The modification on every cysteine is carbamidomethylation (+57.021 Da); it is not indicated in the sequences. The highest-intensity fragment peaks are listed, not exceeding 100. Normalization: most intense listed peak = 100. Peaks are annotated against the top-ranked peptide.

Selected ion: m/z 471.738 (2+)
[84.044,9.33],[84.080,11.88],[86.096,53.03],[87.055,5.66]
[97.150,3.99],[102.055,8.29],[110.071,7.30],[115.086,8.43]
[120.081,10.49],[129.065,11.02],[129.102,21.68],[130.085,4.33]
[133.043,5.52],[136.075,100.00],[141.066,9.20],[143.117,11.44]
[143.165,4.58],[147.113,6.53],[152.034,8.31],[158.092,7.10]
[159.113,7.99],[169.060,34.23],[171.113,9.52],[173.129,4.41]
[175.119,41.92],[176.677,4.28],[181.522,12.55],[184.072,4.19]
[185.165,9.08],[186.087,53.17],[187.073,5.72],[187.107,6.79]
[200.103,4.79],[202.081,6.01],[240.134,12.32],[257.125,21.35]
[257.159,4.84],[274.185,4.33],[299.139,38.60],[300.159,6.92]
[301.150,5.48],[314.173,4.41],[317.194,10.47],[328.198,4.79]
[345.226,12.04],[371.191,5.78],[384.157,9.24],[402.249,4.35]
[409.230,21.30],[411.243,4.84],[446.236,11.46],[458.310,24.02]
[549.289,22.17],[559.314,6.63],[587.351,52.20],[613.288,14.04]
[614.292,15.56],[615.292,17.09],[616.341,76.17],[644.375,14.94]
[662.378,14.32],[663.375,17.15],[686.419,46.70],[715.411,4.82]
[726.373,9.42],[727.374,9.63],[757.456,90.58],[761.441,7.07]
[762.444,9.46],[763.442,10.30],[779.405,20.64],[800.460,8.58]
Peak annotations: 136.075 -> Y immonium | 616.341 -> y(6) | 86.096 -> L/I immonium | 175.119 -> y(1) | 299.139 -> a(2) | 779.405 -> y(7) | 446.236 -> y(4) | 317.194 -> y(3) | 84.044 -> E-H2O immonium | 384.157 -> b(3) | 102.055 -> E immonium | 158.092 -> y(1)-NH3 | 300.159 -> y(6)-NH3++ | 559.314 -> y(5) | 371.191 -> int(GIEA) | 314.173 -> int(IEA)
Candidates, best first:
1. YYGIEAAR (very high)
Modified residues: none | Backbone bonds with an ion: 6 of 7 | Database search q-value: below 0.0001 | Measured neutral mass: 941.461 Da | Stretches of unproven order: none
Likely also present: GQAVELAVR, charge 2, m/z 471.77; its peaks: 186.087 -> b(2) | 257.125 -> b(3) | 274.185 -> y(2) | 345.226 -> y(3) | 458.310 -> y(4) | 587.351 -> y(5) | 686.419 -> y(6) | 757.456 -> y(7)

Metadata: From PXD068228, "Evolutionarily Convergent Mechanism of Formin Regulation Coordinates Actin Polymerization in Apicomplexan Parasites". The sample originates from Toxoplasma gondii ME49. enzyme=trypsin. Acquisition instrument: Orbitrap Eclipse.